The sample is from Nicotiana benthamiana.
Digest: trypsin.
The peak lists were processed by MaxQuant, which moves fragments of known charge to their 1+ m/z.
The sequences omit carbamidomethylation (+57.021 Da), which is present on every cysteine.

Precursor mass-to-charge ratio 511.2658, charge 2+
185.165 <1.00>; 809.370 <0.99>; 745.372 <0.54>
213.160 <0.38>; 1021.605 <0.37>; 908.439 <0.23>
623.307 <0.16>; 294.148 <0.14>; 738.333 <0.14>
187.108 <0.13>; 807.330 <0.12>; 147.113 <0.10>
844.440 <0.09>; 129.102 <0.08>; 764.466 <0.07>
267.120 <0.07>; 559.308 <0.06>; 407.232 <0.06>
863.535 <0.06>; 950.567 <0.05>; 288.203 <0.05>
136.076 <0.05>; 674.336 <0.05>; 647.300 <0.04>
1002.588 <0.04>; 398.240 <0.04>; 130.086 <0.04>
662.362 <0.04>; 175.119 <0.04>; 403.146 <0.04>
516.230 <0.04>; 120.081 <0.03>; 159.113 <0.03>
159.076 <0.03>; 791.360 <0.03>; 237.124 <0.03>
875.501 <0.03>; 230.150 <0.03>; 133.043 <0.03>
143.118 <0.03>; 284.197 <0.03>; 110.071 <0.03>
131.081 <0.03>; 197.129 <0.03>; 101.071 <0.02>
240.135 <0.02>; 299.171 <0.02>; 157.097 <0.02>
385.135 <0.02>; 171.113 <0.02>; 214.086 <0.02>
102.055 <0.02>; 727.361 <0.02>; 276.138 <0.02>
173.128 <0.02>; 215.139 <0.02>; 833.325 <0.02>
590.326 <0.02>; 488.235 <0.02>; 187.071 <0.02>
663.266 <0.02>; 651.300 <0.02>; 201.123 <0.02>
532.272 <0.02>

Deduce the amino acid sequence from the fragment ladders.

The 2+ precursor at m/z 511.2658 corresponds to a neutral mass of 1020.517 Da.

Beginning at water plus a proton (19.018), read the y ions from the C-terminus:
y1 147.113: +128.095 = K
y2 294.148: +147.035 = M(+15.99)
y3 407.232: +113.084 = L/I
y5 623.307: +216.075 = a gap consistent with D + T, or E + S
y6 738.333: +115.026 = D
y7 809.370: +71.037 = A
y8 908.439: +99.069 = V
Remainder from the last y ion to MH+: 113.09 = L/I

Reading from the N-terminal end, the b series starts at a proton (1.007):
b2 213.160: +212.153 = a gap consistent with L/I + V
b3 284.197: +71.037 = A

Putting the steps together: LVAD[gap 216.075]LM[Oxidation]K. This is not a full sequence. Any L could be I.

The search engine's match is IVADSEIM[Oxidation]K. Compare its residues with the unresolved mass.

The gap of 216.075 is SE, calculated 216.075.
Calculated mass 1020.516 Da; observed 1020.517 Da.

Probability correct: 0.99
Ions assigned:
- 102.06: imm E
- 129.10: y(1)-H2O
- 130.09: y(1)-NH3
- 143.12: int. VA-CO
- 147.11: y(1)
- 159.08: int. AD-CO
- 171.11: int. VA
- 185.17: a(2)
- 187.07: int. AD
- 213.16: b(2)
- 230.15: y(2)-CH4SO
- 276.14: y(2)-H2O
- 284.20: b(3)
- 294.15: y(2)
- 403.15: int. ADSE
- 407.23: y(3)
- 559.31: y(5)-CH4SO
- 623.31: y(5)
- 674.34: y(6)-CH4SO
- 738.33: y(6)
- 745.37: y(7)-CH4SO
- 791.36: y(7)-H2O
- 809.37: y(7)
- 844.44: y(8)-CH4SO
- 908.44: y(8)